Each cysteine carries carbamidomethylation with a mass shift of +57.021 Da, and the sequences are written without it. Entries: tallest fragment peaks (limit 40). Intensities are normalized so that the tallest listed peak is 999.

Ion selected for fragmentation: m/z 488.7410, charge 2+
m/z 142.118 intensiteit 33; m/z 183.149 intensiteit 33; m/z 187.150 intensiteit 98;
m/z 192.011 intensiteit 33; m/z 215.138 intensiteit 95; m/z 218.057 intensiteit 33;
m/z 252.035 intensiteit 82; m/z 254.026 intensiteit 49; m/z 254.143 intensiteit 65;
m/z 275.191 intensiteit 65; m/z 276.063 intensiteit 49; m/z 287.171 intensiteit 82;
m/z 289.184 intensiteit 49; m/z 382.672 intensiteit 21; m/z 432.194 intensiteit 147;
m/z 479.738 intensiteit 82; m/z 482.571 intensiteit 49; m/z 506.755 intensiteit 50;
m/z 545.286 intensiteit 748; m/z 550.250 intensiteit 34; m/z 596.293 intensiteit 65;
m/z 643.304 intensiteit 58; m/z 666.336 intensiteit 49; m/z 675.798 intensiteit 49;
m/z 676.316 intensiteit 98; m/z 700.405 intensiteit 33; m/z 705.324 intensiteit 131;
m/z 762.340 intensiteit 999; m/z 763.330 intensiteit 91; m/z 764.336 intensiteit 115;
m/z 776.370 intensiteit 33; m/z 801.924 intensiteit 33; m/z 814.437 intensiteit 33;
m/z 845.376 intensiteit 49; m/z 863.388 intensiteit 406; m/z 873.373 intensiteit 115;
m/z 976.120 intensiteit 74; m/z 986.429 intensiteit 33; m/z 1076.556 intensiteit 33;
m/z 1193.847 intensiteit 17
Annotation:
m/z 545.286: y4
m/z 705.324: y5
m/z 762.340: y6
m/z 863.388: y7
m/z 215.138: b2
m/z 432.194: b4
m/z 845.376: y7-H2O
m/z 479.738: parent-H2O(2+)
Top hit: LTGCPLCR
Confidence in the match: probable
Matched intensity: 60% | Backbone bonds with an ion: 4 of 7 | Residues the ladder does not order: P5-R8

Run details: Species sampled: Sus scrofa domesticus. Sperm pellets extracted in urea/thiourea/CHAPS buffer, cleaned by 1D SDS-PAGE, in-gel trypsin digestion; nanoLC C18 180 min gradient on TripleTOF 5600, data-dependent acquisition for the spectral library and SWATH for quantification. enzyme=trypsin. Instrument for these spectra: TripleTOF 5600.